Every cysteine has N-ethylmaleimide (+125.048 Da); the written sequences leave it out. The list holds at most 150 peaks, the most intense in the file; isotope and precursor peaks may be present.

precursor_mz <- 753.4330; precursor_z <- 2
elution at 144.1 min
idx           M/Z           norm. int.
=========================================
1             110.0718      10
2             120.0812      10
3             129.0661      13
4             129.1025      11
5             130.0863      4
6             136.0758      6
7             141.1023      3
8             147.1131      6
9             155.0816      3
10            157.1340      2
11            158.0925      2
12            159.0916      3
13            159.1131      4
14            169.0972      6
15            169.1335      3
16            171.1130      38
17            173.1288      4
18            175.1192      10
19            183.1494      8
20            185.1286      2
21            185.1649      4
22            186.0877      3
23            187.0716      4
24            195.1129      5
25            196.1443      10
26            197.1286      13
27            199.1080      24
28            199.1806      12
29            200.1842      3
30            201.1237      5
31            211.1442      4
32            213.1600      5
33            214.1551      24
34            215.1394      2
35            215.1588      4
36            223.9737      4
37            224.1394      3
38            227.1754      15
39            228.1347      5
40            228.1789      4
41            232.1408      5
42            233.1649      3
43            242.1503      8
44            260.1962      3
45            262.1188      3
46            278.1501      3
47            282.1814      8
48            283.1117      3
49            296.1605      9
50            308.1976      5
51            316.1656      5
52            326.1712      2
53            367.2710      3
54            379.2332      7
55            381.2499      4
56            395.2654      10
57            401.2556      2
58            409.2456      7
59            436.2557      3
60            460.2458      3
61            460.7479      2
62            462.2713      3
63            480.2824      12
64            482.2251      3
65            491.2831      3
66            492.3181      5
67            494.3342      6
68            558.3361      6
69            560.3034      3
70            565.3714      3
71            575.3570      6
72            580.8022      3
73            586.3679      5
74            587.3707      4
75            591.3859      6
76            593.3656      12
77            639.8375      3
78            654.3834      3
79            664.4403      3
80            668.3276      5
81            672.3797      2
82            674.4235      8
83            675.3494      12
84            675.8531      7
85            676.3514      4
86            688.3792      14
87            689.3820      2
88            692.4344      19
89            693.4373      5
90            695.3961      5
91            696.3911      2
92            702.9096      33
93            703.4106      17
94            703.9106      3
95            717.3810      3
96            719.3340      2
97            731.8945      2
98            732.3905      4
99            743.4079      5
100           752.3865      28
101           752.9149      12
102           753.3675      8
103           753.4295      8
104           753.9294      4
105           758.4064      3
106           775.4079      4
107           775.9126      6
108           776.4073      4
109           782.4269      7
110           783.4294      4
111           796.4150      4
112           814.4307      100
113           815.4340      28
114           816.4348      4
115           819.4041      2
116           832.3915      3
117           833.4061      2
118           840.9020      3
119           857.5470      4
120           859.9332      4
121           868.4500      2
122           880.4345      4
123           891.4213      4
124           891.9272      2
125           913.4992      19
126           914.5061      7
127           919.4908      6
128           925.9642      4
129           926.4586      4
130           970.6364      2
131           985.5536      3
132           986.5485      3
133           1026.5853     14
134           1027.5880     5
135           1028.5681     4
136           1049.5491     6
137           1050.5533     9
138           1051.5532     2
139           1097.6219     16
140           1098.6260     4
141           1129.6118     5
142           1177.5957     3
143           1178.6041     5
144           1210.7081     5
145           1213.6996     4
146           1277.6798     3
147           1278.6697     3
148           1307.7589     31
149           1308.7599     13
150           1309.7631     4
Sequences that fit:
1. TPPLALVPPEASSVK	confident, 99%
Modifications: none
Elemental formula: C69H116N16O21
Neutral mass: 1504.851 Da
Residues whose order the peaks leave open: P9-E10, A11-V14
Assigned peaks: 129.1025 y1-H2O | 130.0863 y1-NH3 | 147.1131 y1 | 157.1340 int(LA-CO) | 169.1335 int(VP-CO) | 171.1130 a2 | 183.1494 int(PL-CO) | 185.1286 int(LA) | 185.1649 int(LV-CO) | 195.1129 int(PP) | 197.1286 int(VP) | 199.1080 b2 | 211.1442 int(PL) | 213.1600 int(LV) | 278.1501 b3-H2O | 282.1814 int(PLA) | 296.1605 b3 | 308.1976 int(PPL) | 379.2332 int(PPLA) | 381.2499 a4 | 395.2654 int(PLAL) | 409.2456 b4 | 462.2713 b5-H2O | 480.2824 b5 | 482.2251 int(PPEAS) | 491.2831 y5 | 492.3181 int(PPLAL) | 494.3342 int(PLALV) | 565.3714 a6 | 575.3570 b6-H2O | 591.3859 int(PPLALV) | 593.3656 b6 | 654.3834 y13 2+ | 664.4403 a7 | 674.4235 b7-H2O | 692.4344 b7 | 693.4373 b7 isotope | 702.9096 y14 2+ | 703.4106 y14 2+ isotope | 703.9106 y14 2+ 2nd isotope | 717.3810 y7 | 753.4295 precursor 2+ | 753.9294 precursor 2+ isotope | 796.4150 y8-H2O | 814.4307 y8 | 815.4340 y8 isotope | 816.4348 y8 2nd isotope | 913.4992 y9 | 914.5061 y9 isotope | 1026.5853 y10 | 1027.5880 y10 isotope | 1097.6219 y11 | 1098.6260 y11 isotope | 1210.7081 y12 | 1307.7589 y13 | 1308.7599 y13 isotope | 1309.7631 y13 2nd isotope

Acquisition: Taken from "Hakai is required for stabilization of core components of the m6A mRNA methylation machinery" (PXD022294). The sample was taken from Drosophila melanogaster. Experimental condition: strain: S2R+; material: cells; genotype: control knockdown (lacZ dsRNA). Enzyme: trypsin. Run on Q Exactive Plus, fragmented with HCD.